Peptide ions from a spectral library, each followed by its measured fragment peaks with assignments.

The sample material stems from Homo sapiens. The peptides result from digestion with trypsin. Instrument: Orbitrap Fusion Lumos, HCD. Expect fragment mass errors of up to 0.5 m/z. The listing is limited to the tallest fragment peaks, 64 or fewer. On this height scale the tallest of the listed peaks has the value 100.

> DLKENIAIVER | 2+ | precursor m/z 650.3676
120.11 21
129.16 86
130.12 7
136.08 39
137.08 14
175.11 16 y1
177.08 6
185.12 8
186.12 11
187.07 10
201.12 30 a2
204.17 16
205.14 7
215.17 9
229.10 6 b2
240.08 6
242.17 10
243.15 12
244.15 6
245.06 24
246.07 16
247.03 12
276.15 7
279.11 15
280.08 12
281.13 8
296.21 6
300.19 13
304.17 7 y2
333.12 8
357.22 7 b3
391.22 6
401.24 14
403.25 14 y3
404.23 6
410.16 7
419.27 10
424.21 10
429.10 10
468.23 14 b4-H2O
475.20 9
486.24 19 b4
516.30 14 y4
521.27 6
527.99 8
536.27 45 y9++
536.90 35
587.34 52 y5
588.34 12 y5 iso1
593.03 31 y10++
598.27 9
600.29 7 b5
632.47 11
641.61 15 precursor-H2O++
642.25 13
700.52 24 y6
701.42 7 y6 iso1
814.48 59 y7
815.45 22 y7 iso1
925.48 7 y8-H2O
943.56 100 y8
944.51 48 y8 iso1
1071.56 19 y9
1072.59 13 y9 iso1
Posterior probability: 99%